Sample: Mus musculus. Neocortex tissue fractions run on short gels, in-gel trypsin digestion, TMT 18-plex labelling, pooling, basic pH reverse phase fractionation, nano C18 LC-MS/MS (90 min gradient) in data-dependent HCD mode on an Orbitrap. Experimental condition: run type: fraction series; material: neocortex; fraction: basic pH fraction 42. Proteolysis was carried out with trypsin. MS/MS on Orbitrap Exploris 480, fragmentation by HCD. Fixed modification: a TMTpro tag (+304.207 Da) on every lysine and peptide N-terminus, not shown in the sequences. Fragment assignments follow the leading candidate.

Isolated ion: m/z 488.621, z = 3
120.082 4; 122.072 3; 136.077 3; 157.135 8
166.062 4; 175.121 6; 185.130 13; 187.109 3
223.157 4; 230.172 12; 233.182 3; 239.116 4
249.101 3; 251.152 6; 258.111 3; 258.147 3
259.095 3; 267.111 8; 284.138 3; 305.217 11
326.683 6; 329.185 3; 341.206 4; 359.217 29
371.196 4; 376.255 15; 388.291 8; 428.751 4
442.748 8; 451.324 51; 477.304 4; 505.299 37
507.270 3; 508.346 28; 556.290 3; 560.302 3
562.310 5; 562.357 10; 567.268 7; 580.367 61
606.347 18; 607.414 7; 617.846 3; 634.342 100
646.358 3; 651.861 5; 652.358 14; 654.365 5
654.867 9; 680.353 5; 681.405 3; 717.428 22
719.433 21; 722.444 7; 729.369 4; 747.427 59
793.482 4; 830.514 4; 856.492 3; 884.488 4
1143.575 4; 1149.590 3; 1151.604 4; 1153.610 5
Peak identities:
451.324,y1 +K
580.367,y2 +E
717.428,y3 +H
359.217,y3^2+
830.514,y4 +L
376.255,b1 +A
505.299,b2 +E
634.342,b3 +E
747.427,b4 +L
884.488,b5 +H
442.748,b5^2+
507.270,b6^2+ +E
562.357,y2-H2O
477.304,a2
606.347,a3
719.433,a4
856.492,a5
223.157,int LH-CO
239.116,int HE-CO
249.101,int HE-H2O
251.152,int LH
259.095,int EE
267.111,int HE
305.217,intact tag
Best hit: AEELHEK
Chance of being right: 0.99
Modifications: only the fixed ones
Molecular formula: C52[13C]14H108N12[15N]4O20
Matched intensity: 68%
Bond coverage: 6 of 6
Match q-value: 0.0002
From protein: Tyrosine-protein phosphatase non-receptor type 5 (Ptpn5, P54830)
Neutral mass: 1462.841 Da